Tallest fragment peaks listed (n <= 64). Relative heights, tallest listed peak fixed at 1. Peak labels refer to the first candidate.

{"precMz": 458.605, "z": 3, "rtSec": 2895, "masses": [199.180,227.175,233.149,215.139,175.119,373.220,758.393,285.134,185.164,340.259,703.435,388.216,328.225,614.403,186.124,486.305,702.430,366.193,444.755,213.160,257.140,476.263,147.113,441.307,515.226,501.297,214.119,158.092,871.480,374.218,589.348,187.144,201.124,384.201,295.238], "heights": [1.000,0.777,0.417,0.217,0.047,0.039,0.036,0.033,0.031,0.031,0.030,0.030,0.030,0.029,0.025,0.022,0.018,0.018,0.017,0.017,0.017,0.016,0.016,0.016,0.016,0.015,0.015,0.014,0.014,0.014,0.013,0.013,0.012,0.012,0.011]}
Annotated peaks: 175.119 y1 +R | 373.220 y3 +PT | 486.305 y4 +L | 388.216 b6²⁺ | 444.755 b7²⁺ +I | 501.297 b8²⁺ +L | 158.092 y1-NH3 | 758.393 b6-NH3 | 871.480 b7-NH3
Interpretation: SRVRFEILPTR (high)
Modified residues: none
Share of listed intensity explained: 8%
Cleavages seen: 4 of 10
Taxon: Equus caballus
Order not fixed by the main ion series: S1-E6, P9-T10

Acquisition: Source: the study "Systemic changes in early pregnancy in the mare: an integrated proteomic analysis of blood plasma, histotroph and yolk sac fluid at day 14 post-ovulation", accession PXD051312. The sample was sourced from Equus caballus. Plasma lysed in Na2CO3 with inhibitors, sonicated, urea/thiourea denatured, reduced (DTT), alkylated (iodoacetamide), Lys-C/trypsin digested, lipids precipitated with formic acid, desalted; processed in batches of 12; LC-MS/MS on Orbitrap (Exactive Plus / Exploris 480). The peptides result from digestion with trypsin. Note that fragmentation was by HCD.